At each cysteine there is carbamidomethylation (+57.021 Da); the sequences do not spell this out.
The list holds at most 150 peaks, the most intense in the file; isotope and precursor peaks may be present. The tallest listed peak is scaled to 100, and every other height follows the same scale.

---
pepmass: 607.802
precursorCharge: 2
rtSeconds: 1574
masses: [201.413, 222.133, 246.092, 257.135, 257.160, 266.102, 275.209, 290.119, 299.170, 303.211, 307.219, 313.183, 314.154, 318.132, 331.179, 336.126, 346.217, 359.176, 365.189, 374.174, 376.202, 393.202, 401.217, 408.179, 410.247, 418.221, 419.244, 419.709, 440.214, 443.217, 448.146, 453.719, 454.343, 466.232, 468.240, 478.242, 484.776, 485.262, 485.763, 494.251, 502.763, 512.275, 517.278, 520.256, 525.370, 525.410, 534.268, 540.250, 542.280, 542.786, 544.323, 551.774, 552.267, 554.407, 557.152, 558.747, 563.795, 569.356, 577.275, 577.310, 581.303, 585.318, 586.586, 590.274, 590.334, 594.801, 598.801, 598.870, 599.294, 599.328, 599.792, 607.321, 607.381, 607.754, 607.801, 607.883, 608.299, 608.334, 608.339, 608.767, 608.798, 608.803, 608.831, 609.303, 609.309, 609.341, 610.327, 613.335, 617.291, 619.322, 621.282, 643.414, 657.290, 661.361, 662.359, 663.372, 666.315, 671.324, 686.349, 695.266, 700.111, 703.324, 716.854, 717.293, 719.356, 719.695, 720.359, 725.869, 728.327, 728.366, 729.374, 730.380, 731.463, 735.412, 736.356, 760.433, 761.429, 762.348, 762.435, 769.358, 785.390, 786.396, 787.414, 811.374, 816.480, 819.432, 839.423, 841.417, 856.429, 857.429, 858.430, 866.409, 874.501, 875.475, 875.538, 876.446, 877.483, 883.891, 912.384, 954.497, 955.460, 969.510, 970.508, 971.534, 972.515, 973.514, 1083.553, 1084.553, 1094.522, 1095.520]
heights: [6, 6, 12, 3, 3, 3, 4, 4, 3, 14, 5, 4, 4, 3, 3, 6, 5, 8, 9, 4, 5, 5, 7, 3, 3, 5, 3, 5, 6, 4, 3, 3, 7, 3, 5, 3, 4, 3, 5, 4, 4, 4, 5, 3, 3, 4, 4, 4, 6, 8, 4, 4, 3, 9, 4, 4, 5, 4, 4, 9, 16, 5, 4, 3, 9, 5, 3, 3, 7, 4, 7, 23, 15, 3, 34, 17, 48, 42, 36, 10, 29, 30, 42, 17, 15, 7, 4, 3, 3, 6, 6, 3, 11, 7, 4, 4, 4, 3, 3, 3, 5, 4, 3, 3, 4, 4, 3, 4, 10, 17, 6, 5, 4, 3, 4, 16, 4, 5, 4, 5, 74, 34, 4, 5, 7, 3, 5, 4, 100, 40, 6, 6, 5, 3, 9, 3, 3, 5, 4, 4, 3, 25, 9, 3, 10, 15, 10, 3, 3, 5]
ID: MNIAGFYDRK (confident)
Chemical formula: C54H83N15O15S; Monoisotopic mass: 1213.5914 Da; Share of listed intensity explained: 40%; Bonds covered: 7 of 9; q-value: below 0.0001; Neutral mass: 1213.589 Da
Peak identities:
mz,ion
303.211,y2
581.303,y4
728.366,y5
785.390,y6
393.202,y6^2+
856.429,y7
969.510,y8
485.262,y8^2+
1083.553,y9
542.280,y9^2+
246.092,b2
359.176,b3
912.384,b8
401.217,y3-17
419.709,y7-18^2+
331.179,a3
598.801,precursor-18^2+
599.294,precursor-17^2+
607.801,precursor^2+
299.170,internal NIA
542.786,y9^2+ isotope
599.792,precursor-17^2+ isotope
608.299,precursor^2+ isotope
729.374,y5 isotope
730.380,y5 2nd isotope
786.396,y6 isotope
857.429,y7 isotope
858.430,y7 2nd isotope
970.508,y8 isotope
1084.553,y9 isotope

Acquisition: Sample: Flavobacterium sp. F52. Digestion: trypsin. The data come from Orbitrap Fusion.